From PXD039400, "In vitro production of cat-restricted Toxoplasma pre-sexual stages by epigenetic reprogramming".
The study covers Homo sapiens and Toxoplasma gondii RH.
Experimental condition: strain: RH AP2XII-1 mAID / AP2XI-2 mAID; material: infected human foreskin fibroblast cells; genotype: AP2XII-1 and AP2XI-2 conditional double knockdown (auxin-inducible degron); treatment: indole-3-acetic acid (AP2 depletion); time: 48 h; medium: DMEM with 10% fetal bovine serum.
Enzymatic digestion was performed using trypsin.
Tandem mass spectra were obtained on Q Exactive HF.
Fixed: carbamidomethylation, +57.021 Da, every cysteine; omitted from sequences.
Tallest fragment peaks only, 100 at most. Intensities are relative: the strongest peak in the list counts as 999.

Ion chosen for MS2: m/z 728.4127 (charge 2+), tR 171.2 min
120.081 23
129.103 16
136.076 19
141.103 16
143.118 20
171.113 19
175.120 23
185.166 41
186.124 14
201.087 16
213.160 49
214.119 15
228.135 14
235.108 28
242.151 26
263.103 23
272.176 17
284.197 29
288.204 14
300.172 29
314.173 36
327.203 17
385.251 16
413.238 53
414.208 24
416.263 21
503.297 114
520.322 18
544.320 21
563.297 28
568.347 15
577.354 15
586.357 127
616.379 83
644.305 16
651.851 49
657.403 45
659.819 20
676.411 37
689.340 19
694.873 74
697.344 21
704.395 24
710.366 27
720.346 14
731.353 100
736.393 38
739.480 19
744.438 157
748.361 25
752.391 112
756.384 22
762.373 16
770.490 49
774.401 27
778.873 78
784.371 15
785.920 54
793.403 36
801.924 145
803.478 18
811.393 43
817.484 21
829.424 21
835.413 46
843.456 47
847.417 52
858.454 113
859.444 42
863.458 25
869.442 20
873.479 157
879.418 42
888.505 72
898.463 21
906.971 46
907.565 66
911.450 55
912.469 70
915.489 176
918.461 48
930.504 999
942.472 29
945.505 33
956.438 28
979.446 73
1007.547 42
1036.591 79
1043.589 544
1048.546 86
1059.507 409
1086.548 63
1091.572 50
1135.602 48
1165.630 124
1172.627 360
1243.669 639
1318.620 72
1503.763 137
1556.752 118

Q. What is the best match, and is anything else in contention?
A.
1. VLAELGEQISGALR [99%]

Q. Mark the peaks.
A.
y9 930.504
y12 1243.669
y10 1043.589
y11 1172.627
y7 744.438
y8 873.479
y5 503.297
y6 616.379
b4 413.238
b2 213.160
a2 185.166
internal LAE 314.173
b3 284.197
internal QI 242.151
y1 175.120
y4 416.263
internal LG-CO 143.118
internal LG 171.113
internal AE 201.087
y2 288.204

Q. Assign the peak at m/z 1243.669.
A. m/z 1243.669, ion y12, the last 12 residues (AELGEQISGALR), charge 1+.

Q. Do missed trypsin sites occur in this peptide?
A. The peptide contains none.

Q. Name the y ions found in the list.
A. y1, y2, y4, y5, y6, y7, y8, y9, y10, y11 and y12.

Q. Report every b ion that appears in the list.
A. b2, b3 and b4.